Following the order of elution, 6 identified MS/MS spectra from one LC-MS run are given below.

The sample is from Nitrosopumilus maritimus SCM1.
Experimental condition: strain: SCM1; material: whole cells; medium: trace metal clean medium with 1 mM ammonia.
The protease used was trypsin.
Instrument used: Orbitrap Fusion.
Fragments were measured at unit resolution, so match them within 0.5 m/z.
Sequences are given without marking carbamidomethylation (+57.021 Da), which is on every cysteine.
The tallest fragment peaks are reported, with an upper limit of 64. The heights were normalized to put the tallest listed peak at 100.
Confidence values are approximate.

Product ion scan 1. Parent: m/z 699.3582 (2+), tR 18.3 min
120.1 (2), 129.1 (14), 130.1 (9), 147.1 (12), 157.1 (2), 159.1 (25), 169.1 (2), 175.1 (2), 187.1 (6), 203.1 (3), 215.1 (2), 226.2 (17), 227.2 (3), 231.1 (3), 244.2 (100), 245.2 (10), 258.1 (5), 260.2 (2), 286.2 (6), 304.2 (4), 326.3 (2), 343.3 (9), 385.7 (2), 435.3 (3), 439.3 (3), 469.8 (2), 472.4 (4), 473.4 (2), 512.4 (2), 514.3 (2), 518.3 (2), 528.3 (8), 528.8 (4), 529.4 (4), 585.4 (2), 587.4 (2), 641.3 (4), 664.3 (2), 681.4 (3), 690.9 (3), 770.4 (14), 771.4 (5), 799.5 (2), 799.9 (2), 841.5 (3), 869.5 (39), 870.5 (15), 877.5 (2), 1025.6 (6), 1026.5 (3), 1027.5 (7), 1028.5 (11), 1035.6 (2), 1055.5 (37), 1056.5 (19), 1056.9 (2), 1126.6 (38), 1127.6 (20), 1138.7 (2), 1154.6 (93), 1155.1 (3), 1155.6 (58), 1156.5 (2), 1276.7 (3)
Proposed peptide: REPEEEVWVPK
How sure: 99%
Not ruled out: none
Formula: C63H96N16O20; Precursor neutral mass: 1396.702 Da
Fragment annotation:
120.1 2 unknown
129.1 14 a1 or y1-18
130.1 9 unknown
147.1 12 y1
157.1 2 unknown
159.1 25 W immonium
169.1 2 unknown
175.1 2 unknown
187.1 6 unknown
203.1 3 unknown
215.1 2 unknown
226.2 17 y2-18
227.2 3 unknown
231.1 3 unknown
244.2 100 y2
245.2 10 unknown
258.1 5 a2
260.2 2 unknown
286.2 6 b2
304.2 4 unknown
326.3 2 y3-17
343.3 9 y3
385.7 2 unknown
435.3 3 unknown
439.3 3 unknown
469.8 2 unknown
472.4 4 unknown
473.4 2 unknown
512.4 2 unknown
514.3 2 unknown
518.3 2 unknown
528.3 8 b8(2+)
528.8 4 unknown
529.4 4 y4
585.4 2 unknown
587.4 2 unknown
641.3 4 b5
664.3 2 unknown
681.4 3 unknown
690.9 3 unknown
770.4 14 b6
771.4 5 b6 iso1
799.5 2 unknown
799.9 2 unknown
841.5 3 a7
869.5 39 b7
870.5 15 b7 iso1
877.5 2 unknown
1025.6 6 unknown
1026.5 3 unknown
1027.5 7 a8
1028.5 11 unknown
1035.6 2 unknown
1055.5 37 b8
1056.5 19 b8 iso1
1056.9 2 unknown
1126.6 38 a9
1127.6 20 unknown
1138.7 2 unknown
1154.6 93 b9
1155.1 3 unknown
1155.6 58 unknown
1156.5 2 unknown
1276.7 3 unknown

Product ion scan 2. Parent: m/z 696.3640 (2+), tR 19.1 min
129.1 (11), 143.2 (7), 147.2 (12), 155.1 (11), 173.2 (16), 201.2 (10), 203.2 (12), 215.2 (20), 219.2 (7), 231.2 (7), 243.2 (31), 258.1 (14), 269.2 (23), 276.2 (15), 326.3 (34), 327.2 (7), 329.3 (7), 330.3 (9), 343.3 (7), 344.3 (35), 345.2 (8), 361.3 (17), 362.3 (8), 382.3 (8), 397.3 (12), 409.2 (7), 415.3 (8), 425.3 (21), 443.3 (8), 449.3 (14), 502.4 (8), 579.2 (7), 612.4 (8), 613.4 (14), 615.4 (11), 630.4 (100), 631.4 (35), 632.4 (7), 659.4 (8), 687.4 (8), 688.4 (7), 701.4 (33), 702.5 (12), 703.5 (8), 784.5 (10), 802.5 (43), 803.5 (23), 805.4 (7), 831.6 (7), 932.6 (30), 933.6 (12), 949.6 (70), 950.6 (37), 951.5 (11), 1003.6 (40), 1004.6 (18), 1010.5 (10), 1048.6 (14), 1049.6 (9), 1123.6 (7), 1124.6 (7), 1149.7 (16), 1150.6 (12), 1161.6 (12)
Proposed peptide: IETVFTAPGNGGTK
How sure: 99%
Not ruled out: none
Formula: C61H98N16O21; Precursor neutral mass: 1390.713 Da
Fragment annotation:
129.1 11 y1-18
143.2 7 unknown
147.2 12 y1
155.1 11 unknown
173.2 16 unknown
201.2 10 unknown
203.2 12 unknown
215.2 20 a2
219.2 7 unknown
231.2 7 y2-17
243.2 31 b2
258.1 14 unknown
269.2 23 unknown
276.2 15 unknown
326.3 34 b3-18
327.2 7 unknown
329.3 7 unknown
330.3 9 unknown
343.3 7 unknown
344.3 35 b3
345.2 8 unknown
361.3 17 unknown
362.3 8 y4
382.3 8 unknown
397.3 12 unknown
409.2 7 unknown
415.3 8 a4
425.3 21 b4-18
443.3 8 b4
449.3 14 unknown
502.4 8 unknown
579.2 7 unknown
612.4 8 y7-18
613.4 14 y7-17
615.4 11 unknown
630.4 100 y7
631.4 35 y7 iso1
632.4 7 unknown
659.4 8 unknown
687.4 8 precursor-18(2+)
688.4 7 unknown
701.4 33 y8
702.5 12 y8 iso1
703.5 8 unknown
784.5 10 y9-18
802.5 43 y9
803.5 23 y9 iso1
805.4 7 unknown
831.6 7 a8
932.6 30 y10-17
933.6 12 y10-17 iso1
949.6 70 y10
950.6 37 y10 iso1
951.5 11 unknown
1003.6 40 unknown
1004.6 18 unknown
1010.5 10 unknown
1048.6 14 y11
1049.6 9 y11 iso1
1123.6 7 unknown
1124.6 7 unknown
1149.7 16 y12
1150.6 12 y12 iso1
1161.6 12 unknown

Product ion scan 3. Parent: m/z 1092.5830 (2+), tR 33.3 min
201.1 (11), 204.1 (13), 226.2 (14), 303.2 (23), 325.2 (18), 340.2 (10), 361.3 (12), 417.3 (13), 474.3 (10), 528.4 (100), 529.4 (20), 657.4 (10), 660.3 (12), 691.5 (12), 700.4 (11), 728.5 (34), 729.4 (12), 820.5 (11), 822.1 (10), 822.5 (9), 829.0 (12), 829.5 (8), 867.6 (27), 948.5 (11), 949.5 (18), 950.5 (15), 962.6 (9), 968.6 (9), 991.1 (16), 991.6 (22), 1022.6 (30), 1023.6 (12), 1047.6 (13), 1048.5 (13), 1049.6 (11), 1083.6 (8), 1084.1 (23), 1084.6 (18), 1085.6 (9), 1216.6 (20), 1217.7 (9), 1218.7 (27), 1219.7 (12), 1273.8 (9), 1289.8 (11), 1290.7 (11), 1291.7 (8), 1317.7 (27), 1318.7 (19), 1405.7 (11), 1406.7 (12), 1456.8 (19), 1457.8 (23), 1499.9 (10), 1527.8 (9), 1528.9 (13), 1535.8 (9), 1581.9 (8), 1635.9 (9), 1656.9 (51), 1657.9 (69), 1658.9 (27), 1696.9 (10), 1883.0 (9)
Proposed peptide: YPRPTLPPYMTPIEPQVGK
How sure: 99%
Not ruled out: none
Formula: C102H158N24O27S; Precursor neutral mass: 2183.151 Da
Fragment annotation:
201.1 11 unknown
204.1 13 y2
226.2 14 unknown
303.2 23 y3
325.2 18 unknown
340.2 10 unknown
361.3 12 unknown
417.3 13 b3
474.3 10 unknown
528.4 100 y5
529.4 20 y5 iso1
657.4 10 y6
660.3 12 unknown
691.5 12 unknown
700.4 11 a6
728.5 34 b6
729.4 12 b6 iso1
820.5 11 unknown
822.1 10 unknown
822.5 9 unknown
829.0 12 b14(2+)
829.5 8 unknown
867.6 27 y8
948.5 11 unknown
949.5 18 unknown
950.5 15 unknown
962.6 9 y17(2+)
968.6 9 y9
991.1 16 b17(2+)
991.6 22 unknown
1022.6 30 unknown
1023.6 12 unknown
1047.6 13 unknown
1048.5 13 unknown
1049.6 11 unknown
1083.6 8 precursor-18(2+)
1084.1 23 unknown
1084.6 18 unknown
1085.6 9 unknown
1216.6 20 b10
1217.7 9 b10 iso1
1218.7 27 unknown
1219.7 12 unknown
1273.8 9 unknown
1289.8 11 unknown
1290.7 11 unknown
1291.7 8 unknown
1317.7 27 b11
1318.7 19 b11 iso1
1405.7 11 unknown
1406.7 12 unknown
1456.8 19 y13
1457.8 23 unknown
1499.9 10 unknown
1527.8 9 b13
1528.9 13 unknown
1535.8 9 unknown
1581.9 8 unknown
1635.9 9 unknown
1656.9 51 b14
1657.9 69 unknown
1658.9 27 unknown
1696.9 10 unknown
1883.0 9 unknown

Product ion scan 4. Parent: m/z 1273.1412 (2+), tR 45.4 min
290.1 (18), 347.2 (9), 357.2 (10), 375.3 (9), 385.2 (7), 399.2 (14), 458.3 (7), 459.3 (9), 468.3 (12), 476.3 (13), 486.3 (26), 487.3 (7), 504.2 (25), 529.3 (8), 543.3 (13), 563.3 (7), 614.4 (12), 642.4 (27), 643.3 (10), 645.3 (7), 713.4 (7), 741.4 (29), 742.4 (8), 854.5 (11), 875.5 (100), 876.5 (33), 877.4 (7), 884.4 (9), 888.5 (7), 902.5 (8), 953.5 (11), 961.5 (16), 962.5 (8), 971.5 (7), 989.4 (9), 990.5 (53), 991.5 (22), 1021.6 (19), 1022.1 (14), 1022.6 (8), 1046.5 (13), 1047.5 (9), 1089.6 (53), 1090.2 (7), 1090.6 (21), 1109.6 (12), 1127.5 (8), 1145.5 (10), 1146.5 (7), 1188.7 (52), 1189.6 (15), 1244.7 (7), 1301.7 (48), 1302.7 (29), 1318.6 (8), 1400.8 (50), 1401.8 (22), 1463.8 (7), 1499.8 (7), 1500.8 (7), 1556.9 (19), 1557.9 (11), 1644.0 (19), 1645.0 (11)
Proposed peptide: SSDLTPDWSGVVLVVDPTNSEISK
How sure: 99%
Not ruled out: none
Formula: C111H177N27O41; Precursor neutral mass: 2544.268 Da
Fragment annotation:
290.1 18 b3
347.2 9 y3
357.2 10 unknown
375.3 9 a4
385.2 7 b4-18
399.2 14 unknown
458.3 7 y4-18
459.3 9 y4-17
468.3 12 unknown
476.3 13 y4
486.3 26 b5-18
487.3 7 unknown
504.2 25 b5
529.3 8 unknown
543.3 13 unknown
563.3 7 y5
614.4 12 unknown
642.4 27 y12-18(2+)
643.3 10 unknown
645.3 7 unknown
713.4 7 unknown
741.4 29 unknown
742.4 8 unknown
854.5 11 unknown
875.5 100 y8
876.5 33 y8 iso1
877.4 7 unknown
884.4 9 b8-18
888.5 7 unknown
902.5 8 b8
953.5 11 unknown
961.5 16 a9
962.5 8 unknown
971.5 7 b9-18
989.4 9 b9
990.5 53 y9
991.5 22 y9 iso1
1021.6 19 y19(2+)
1022.1 14 unknown
1022.6 8 unknown
1046.5 13 b10
1047.5 9 b10 iso1
1089.6 53 y10
1090.2 7 unknown
1090.6 21 unknown
1109.6 12 unknown
1127.5 8 b11-18
1145.5 10 b11
1146.5 7 b11 iso1
1188.7 52 y11
1189.6 15 y11 iso1
1244.7 7 b12
1301.7 48 y12
1302.7 29 y12 iso1
1318.6 8 unknown
1400.8 50 y13
1401.8 22 y13 iso1
1463.8 7 unknown
1499.8 7 y14
1500.8 7 y14 iso1
1556.9 19 y15
1557.9 11 y15 iso1
1644.0 19 y16
1645.0 11 y16 iso1

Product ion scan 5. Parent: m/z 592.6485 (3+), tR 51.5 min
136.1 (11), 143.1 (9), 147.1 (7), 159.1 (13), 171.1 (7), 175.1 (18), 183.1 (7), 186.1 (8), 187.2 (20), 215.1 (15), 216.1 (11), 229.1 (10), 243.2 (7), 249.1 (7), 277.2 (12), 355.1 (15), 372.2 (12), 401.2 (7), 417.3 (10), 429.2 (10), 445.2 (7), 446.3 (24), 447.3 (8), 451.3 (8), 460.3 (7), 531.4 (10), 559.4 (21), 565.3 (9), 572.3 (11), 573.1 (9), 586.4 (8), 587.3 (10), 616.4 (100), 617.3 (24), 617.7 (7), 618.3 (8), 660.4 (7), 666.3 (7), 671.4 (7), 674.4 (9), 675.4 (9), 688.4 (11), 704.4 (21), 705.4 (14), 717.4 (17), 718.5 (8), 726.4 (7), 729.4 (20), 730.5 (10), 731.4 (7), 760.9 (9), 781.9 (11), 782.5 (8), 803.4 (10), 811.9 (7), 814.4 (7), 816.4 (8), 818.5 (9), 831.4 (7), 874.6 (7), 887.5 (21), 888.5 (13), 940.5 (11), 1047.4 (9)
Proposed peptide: TNNVFEIAGTLGIEAAR
How sure: 99%
Not ruled out: none
Formula: C77H126N22O26; Precursor neutral mass: 1774.924 Da
Fragment annotation:
136.1 11 unknown
143.1 9 unknown
147.1 7 unknown
159.1 13 unknown
171.1 7 unknown
175.1 18 y1
183.1 7 unknown
186.1 8 unknown
187.2 20 unknown
215.1 15 unknown
216.1 11 unknown
229.1 10 y2-17
243.2 7 unknown
249.1 7 unknown
277.2 12 unknown
355.1 15 unknown
372.2 12 unknown
401.2 7 unknown
417.3 10 unknown
429.2 10 b4
445.2 7 b8(2+)
446.3 24 y4
447.3 8 y4 iso1
451.3 8 unknown
460.3 7 unknown
531.4 10 unknown
559.4 21 y5
565.3 9 unknown
572.3 11 unknown
573.1 9 unknown
586.4 8 unknown
587.3 10 unknown
616.4 100 y6
617.3 24 y6 iso1
617.7 7 unknown
618.3 8 unknown
660.4 7 unknown
666.3 7 unknown
671.4 7 unknown
674.4 9 y13(2+)
675.4 9 unknown
688.4 11 b6-17
704.4 21 unknown
705.4 14 unknown
717.4 17 unknown
718.5 8 unknown
726.4 7 unknown
729.4 20 y7
730.5 10 unknown
731.4 7 unknown
760.9 9 unknown
781.9 11 unknown
782.5 8 unknown
803.4 10 unknown
811.9 7 unknown
814.4 7 unknown
816.4 8 unknown
818.5 9 b7
831.4 7 unknown
874.6 7 unknown
887.5 21 y9
888.5 13 y9 iso1
940.5 11 y10-18
1047.4 9 b10

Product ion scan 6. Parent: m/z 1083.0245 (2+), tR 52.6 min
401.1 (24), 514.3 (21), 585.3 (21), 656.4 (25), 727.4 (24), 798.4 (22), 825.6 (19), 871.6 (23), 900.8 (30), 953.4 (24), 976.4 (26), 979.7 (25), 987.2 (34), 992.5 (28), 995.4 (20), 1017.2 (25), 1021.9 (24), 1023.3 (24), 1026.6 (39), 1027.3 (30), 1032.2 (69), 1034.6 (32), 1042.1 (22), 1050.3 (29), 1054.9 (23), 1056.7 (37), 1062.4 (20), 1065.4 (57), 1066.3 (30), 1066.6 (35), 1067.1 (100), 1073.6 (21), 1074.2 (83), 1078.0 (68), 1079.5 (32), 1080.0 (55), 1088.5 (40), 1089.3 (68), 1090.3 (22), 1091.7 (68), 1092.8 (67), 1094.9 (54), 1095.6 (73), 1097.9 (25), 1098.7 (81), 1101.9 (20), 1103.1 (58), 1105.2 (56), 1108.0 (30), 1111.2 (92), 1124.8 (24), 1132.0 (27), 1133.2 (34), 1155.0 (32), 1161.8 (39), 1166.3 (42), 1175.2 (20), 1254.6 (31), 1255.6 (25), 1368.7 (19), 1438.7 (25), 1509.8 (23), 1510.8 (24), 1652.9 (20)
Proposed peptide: DPMGLAAAALYVACVTNGENK
How sure: 85%
Not ruled out: anything else, 15%
Formula: C92H149N25O31S2; Precursor neutral mass: 2164.034 Da
Fragment annotation:
401.1 24 b4
514.3 21 b5
585.3 21 b6
656.4 25 b7
727.4 24 b8
798.4 22 b9
825.6 19 unknown
871.6 23 unknown
900.8 30 unknown
953.4 24 unknown
976.4 26 unknown
979.7 25 unknown
987.2 34 unknown
992.5 28 y9
995.4 20 unknown
1017.2 25 unknown
1021.9 24 unknown
1023.3 24 unknown
1026.6 39 unknown
1027.3 30 unknown
1032.2 69 unknown
1034.6 32 unknown
1042.1 22 unknown
1050.3 29 unknown
1054.9 23 unknown
1056.7 37 unknown
1062.4 20 unknown
1065.4 57 unknown
1066.3 30 unknown
1066.6 35 unknown
1067.1 100 unknown
1073.6 21 unknown
1074.2 83 precursor-18(2+)
1078.0 68 unknown
1079.5 32 unknown
1080.0 55 unknown
1088.5 40 unknown
1089.3 68 unknown
1090.3 22 unknown
1091.7 68 y10
1092.8 67 unknown
1094.9 54 unknown
1095.6 73 unknown
1097.9 25 unknown
1098.7 81 unknown
1101.9 20 unknown
1103.1 58 unknown
1105.2 56 unknown
1108.0 30 unknown
1111.2 92 unknown
1124.8 24 unknown
1132.0 27 unknown
1133.2 34 unknown
1155.0 32 unknown
1161.8 39 unknown
1166.3 42 unknown
1175.2 20 unknown
1254.6 31 y11
1255.6 25 y11 iso1
1368.7 19 unknown
1438.7 25 y13
1509.8 23 y14
1510.8 24 y14 iso1
1652.9 20 unknown